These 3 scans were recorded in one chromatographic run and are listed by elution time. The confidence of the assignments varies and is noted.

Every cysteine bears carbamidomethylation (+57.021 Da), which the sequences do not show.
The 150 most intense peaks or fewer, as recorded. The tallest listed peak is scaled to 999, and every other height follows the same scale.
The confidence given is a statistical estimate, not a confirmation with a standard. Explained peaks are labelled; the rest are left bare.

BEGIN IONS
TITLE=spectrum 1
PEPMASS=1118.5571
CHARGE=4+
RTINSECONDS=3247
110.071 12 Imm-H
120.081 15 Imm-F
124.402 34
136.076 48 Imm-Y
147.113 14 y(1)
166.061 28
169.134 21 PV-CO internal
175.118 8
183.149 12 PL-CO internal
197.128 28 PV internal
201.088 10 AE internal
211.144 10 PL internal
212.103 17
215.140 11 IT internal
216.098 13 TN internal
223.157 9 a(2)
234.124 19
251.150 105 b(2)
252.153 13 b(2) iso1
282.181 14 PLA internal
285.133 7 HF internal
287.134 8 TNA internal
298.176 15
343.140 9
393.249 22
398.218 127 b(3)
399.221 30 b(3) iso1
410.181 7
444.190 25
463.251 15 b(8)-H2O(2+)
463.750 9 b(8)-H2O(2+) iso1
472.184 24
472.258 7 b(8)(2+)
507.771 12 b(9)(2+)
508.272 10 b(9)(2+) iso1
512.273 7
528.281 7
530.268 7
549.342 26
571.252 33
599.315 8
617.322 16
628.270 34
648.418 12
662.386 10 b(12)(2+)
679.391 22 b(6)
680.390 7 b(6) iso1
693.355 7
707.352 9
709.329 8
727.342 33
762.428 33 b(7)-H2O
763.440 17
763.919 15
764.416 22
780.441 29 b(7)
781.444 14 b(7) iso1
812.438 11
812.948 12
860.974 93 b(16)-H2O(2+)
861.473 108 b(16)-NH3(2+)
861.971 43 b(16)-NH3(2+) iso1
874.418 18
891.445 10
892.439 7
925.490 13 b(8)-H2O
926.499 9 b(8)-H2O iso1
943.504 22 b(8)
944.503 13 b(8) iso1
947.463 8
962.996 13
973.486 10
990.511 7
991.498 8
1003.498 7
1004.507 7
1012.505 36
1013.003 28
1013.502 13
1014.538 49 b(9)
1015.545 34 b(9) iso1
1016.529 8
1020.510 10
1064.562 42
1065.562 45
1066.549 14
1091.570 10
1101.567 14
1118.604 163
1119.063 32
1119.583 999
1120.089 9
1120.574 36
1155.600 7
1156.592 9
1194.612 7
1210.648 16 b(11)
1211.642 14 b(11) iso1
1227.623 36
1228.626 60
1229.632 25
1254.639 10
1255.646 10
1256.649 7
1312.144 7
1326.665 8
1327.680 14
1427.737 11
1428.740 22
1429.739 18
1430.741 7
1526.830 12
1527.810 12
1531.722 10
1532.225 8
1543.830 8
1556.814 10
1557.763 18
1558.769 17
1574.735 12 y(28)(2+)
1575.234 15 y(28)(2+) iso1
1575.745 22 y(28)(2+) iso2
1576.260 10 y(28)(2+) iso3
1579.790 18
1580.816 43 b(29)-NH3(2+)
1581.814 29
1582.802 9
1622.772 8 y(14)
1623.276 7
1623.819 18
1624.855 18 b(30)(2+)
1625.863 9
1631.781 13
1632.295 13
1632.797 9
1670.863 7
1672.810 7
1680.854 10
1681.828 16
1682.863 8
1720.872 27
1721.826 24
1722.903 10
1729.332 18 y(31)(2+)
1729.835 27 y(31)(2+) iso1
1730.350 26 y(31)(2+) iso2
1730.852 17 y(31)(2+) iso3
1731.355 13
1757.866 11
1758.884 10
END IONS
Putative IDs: {"IHFPLATYAPVISAEKAYHEQ(-17.03)LSVAEITNACFEPANQMVK": 0.20, "IHFPLATYAPVISAEKAYHEQLSVAEITN(-17.03)ACFEPANQMVK": 0.05}
Same sequence; the site is what is uncertain.

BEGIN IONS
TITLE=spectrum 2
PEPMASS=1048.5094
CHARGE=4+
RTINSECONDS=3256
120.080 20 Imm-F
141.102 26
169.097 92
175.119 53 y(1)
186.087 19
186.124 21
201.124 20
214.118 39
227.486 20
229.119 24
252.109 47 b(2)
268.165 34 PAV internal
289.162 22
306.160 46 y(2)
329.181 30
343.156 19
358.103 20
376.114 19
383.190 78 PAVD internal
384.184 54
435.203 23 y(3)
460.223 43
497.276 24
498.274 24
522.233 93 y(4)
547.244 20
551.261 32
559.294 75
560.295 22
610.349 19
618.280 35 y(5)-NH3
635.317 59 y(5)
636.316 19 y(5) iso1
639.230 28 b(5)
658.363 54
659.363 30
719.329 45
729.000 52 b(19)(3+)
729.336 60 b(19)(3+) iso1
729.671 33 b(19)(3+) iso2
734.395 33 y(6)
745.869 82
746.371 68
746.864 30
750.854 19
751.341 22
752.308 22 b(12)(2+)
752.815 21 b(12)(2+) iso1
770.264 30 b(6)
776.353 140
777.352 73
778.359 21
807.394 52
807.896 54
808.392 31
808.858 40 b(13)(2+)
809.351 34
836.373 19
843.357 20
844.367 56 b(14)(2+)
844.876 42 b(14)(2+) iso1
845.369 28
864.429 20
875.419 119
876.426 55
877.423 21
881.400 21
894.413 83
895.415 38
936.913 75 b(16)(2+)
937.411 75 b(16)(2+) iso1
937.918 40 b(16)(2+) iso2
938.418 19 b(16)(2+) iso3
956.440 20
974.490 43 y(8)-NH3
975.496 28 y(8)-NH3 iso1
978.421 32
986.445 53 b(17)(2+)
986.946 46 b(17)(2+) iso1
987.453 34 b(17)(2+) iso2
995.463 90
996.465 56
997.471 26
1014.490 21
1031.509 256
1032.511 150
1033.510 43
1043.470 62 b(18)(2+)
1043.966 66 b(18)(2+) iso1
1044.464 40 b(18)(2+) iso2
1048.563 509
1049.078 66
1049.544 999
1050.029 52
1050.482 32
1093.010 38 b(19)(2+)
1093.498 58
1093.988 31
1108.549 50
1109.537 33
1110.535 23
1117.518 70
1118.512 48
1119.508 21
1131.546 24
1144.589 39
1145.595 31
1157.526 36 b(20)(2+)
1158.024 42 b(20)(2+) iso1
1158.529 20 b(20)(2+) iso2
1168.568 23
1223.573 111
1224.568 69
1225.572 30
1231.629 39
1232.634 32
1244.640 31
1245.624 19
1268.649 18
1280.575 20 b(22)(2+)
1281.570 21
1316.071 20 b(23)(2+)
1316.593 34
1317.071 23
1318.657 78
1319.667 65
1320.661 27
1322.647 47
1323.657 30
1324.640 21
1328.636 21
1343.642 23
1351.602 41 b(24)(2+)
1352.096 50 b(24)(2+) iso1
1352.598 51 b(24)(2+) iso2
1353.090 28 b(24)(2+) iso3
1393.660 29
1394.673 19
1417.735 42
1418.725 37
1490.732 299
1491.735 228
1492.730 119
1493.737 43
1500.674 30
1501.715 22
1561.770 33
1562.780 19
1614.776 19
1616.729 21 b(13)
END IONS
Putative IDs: {"NHEEEMKEFSNQLAGQVNVEMDAAPAVDLTRVLSEMR isolated at M+3": 0.99}

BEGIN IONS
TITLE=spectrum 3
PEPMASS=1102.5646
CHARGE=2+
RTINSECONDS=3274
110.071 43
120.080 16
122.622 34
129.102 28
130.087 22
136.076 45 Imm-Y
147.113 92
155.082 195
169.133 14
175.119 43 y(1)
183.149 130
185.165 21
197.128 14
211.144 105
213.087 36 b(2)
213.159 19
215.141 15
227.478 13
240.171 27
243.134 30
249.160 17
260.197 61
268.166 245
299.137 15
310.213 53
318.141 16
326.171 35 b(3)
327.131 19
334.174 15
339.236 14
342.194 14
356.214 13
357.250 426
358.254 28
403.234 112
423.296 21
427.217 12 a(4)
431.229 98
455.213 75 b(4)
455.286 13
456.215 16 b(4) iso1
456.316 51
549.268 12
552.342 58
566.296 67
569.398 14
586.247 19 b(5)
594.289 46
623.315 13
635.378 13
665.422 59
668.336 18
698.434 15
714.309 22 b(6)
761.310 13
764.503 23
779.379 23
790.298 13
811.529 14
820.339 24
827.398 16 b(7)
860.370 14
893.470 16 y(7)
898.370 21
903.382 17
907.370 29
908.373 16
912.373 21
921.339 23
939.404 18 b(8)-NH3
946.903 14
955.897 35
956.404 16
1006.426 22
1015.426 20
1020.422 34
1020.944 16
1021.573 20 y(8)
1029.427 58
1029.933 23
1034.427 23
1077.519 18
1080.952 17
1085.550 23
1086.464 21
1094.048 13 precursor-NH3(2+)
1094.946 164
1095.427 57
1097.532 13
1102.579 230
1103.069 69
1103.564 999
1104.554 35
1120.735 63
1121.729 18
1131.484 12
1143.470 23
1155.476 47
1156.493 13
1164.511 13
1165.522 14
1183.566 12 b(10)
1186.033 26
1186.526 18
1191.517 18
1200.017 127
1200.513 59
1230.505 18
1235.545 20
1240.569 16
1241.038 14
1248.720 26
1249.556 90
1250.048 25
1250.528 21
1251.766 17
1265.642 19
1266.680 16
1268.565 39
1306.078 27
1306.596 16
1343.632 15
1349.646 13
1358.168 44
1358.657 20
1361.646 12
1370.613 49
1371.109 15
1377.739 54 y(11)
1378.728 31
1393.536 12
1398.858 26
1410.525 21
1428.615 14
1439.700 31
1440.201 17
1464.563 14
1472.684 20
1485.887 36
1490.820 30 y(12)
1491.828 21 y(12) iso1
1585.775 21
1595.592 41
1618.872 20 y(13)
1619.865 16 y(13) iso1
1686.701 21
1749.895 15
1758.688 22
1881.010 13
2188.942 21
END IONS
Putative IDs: {"(+26.02)-ADLEMQIENLKEELAYLR": 0.35}

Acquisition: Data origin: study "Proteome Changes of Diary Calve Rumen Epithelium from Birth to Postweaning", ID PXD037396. The sample was obtained from Bos taurus. Rumen epithelium ground in liquid nitrogen, lysed in urea buffer, reduced, alkylated, acetone precipitated, trypsin digested and C18 desalted. Label-free nanoLC-MS/MS on a C18 column with a Q Exactive HF, data-dependent top-40 HCD. Conditions of this sample: strain: Holstein; material: rumen epithelium. The proteins underwent trypsin digestion. Instrument = Q Exactive HF; fragmentation = HCD.